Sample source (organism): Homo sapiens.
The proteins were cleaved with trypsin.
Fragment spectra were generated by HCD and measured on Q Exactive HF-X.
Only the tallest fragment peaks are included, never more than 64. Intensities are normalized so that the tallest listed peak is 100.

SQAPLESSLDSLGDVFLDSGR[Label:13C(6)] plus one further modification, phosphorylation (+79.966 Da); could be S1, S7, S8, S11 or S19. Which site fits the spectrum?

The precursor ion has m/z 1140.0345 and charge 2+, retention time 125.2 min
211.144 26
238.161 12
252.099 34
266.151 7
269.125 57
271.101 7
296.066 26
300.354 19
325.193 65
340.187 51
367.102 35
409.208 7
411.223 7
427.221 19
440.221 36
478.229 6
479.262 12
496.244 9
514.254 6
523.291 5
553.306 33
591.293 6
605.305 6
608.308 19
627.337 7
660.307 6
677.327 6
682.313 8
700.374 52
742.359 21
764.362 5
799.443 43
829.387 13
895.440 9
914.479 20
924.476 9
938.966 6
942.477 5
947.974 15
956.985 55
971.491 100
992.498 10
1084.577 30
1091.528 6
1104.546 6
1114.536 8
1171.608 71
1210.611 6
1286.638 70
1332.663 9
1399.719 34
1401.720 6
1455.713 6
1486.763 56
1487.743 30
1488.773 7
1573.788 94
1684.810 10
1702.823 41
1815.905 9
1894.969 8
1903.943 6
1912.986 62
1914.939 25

Modification at S1 explains y18++ at 956.985, y15 at 1573.788 and y16 at 1702.823; modification at S7 does not. The observation of y18++ at 956.985, y14 at 1486.763 and y15 at 1573.788 is consistent with S1 and inconsistent with S8. Judged by y11 at 1171.608, y12 at 1286.638 and y15 at 1573.788, the fit is to S1 and not to S11. It sits on S1: S[Phospho]QAPLESSLDSLGDVFLDSGR[Label:13C(6)].

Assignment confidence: 0.99
Ion assignments:
211.14 → int(PL)
238.16 → y2
269.13 → b3-H3PO4
296.07 → b2
325.19 → y3
340.19 → int(PLE)
367.10 → b3
411.22 → int(APLE)
427.22 → int(PLES)
440.22 → y4
479.26 → b5-H3PO4
514.25 → int(PLESS)
553.31 → y5
608.31 → b6-H3PO4
627.34 → int(PLESSL)
700.37 → y6
799.44 → y7
914.48 → y8
947.97 → y18-H2O++
956.99 → y18++
971.49 → y9
992.50 → y19++
1084.58 → y10
1171.61 → y11
1210.61 → b12-H3PO4
1286.64 → y12
1399.72 → y13
1486.76 → y14
1573.79 → y15
1684.81 → y16-H2O
1702.82 → y16
1815.91 → y17
1894.97 → y18-H2O